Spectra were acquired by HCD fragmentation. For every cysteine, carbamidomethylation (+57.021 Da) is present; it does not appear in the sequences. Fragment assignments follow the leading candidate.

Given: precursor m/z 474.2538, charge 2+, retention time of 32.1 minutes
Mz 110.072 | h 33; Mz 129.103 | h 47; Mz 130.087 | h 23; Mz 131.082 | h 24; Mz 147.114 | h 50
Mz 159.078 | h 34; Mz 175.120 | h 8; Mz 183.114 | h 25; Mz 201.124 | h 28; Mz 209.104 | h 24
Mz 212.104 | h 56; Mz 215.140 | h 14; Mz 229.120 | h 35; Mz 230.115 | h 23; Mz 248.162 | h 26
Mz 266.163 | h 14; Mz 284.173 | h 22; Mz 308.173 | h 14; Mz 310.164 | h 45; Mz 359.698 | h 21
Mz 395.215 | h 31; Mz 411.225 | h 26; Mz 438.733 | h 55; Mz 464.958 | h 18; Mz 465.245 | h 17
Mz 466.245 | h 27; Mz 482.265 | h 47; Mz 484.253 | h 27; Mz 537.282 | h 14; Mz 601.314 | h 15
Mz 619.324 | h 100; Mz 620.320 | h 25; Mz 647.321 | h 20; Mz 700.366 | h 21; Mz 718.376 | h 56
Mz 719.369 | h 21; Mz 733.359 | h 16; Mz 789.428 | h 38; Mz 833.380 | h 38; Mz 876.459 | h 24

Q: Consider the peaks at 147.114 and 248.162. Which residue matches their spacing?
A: The step is 101.048; threonine (T) has residue mass 101.048 and matches it.

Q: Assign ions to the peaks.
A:
147.11 → y1
248.16 → y2
411.23 → y3
482.27 → y4
619.32 → y5
310.16 → y5++
359.70 → y6++
789.43 → y7
395.22 → y7++
876.46 → y8
438.73 → y8++
159.08 → b2
230.12 → b3
466.25 → b5
537.28 → b6
129.10 → y1-H2O
130.09 → y1-NH3
601.31 → y5-H2O
212.10 → b3-H2O
131.08 → a2
465.25 → precursor-H2O++
209.10 → int HA
308.17 → int AVH
110.07 → immonium H

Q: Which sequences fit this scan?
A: ASAVHAYTK - very strong, 99%